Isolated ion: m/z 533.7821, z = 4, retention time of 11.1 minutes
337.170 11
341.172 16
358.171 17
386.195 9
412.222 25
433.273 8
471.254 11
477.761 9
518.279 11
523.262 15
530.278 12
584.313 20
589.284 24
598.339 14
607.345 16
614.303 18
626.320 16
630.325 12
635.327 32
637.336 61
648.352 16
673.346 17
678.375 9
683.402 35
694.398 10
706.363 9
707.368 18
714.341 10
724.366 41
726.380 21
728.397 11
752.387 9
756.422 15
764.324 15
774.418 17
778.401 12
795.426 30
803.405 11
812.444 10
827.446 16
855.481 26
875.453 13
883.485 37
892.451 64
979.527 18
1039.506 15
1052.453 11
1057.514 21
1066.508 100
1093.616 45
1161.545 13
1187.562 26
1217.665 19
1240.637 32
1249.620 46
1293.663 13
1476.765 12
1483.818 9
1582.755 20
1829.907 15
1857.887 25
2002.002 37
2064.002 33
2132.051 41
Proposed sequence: AEEKSKPIPIM(ox)PASPQKGHA
Match confidence: strong, 90%
Modifications: oxidation on M11
Formula: C93H154N26O29S
Precursor mass error: -4.8 ppm
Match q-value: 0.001
Protein match: Dynamin-1-like protein (Dnm1l, O35303)
Protein positions: 622-641
Order taken from the database: A1-K6, P7-I8, P9-I10, P15-Q16, K17-A20
Peak annotations:
mz,ion
337.170,b6++
358.171,int(PIM(ox))
412.222,y4
471.254,int(IPIM(ox))
523.262,y5-NH3
637.336,y6
673.346,b6
706.363,y7-H2O
724.366,y7
752.387,b7-H2O
778.401,y8-NH3
795.426,y8
855.481,a8
875.453,y9-NH3
883.485,b8
892.451,y9
1039.506,y10
1093.616,b10
1240.637,b11
1249.620,y12

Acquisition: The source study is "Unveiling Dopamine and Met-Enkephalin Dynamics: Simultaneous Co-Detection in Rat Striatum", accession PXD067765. Sampled organism(s): Rattus norvegicus. Recorded for this sample: material: striatal slice releasate; extract: C18 microbead capture. The peptides were not produced by a protease digestion step. Instrument: timsTOF Pro 2.